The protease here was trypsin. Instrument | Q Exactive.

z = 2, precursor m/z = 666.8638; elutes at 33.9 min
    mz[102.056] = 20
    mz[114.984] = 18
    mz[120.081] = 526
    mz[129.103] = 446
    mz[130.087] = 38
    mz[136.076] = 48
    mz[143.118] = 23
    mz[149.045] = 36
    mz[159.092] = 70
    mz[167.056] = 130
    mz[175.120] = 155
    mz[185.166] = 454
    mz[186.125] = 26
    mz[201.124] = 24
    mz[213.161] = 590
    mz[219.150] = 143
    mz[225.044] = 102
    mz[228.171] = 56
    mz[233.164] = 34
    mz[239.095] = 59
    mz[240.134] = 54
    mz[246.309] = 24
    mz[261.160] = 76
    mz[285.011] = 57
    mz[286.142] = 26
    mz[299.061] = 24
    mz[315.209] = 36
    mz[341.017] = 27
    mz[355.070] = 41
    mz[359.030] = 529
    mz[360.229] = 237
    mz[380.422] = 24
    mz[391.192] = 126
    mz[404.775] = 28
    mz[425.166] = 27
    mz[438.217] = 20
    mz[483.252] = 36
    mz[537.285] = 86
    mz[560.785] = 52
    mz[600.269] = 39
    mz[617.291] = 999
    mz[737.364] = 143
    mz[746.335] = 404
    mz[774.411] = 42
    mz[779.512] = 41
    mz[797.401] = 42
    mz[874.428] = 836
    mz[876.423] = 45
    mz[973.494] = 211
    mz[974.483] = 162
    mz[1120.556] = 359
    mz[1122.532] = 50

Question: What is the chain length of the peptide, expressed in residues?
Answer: 11 residues in total.

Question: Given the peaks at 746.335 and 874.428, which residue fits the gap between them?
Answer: The distance between the peaks is 128.093, which fits the residue mass of lysine (K), 128.095.

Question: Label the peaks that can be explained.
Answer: 175.120 -> y1+, 391.192 -> y3+, 617.291 -> y5+, 746.335 -> y6+, 874.428 -> y7+, 973.494 -> y8+, 1120.556 -> y9+, 560.785 -> y9++, 213.161 -> b2+, 360.229 -> b3+, 600.269 -> y5-NH3+, 185.166 -> a2+, 228.171 -> internal VK, 233.164 -> internal LF-CO, 261.160 -> internal LF, 102.056 -> imm E, 120.081 -> imm F

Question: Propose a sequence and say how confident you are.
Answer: VLFVKEPESER
Match confidence: 99%

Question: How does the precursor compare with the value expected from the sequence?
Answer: The theoretical value, m/z 666.8615, yields a relative error of +3.4 ppm.

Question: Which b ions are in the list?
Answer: b2 and b3.

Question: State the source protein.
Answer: phenylalanine--tRNA ligase (pheS, A0A0B7GVG9, Treponema phagedenis), residues 133 to 143.

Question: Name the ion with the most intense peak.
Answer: The peak at m/z 617.291 is assigned to y5+, which represents the last 5 residues (PESER), charge 1+.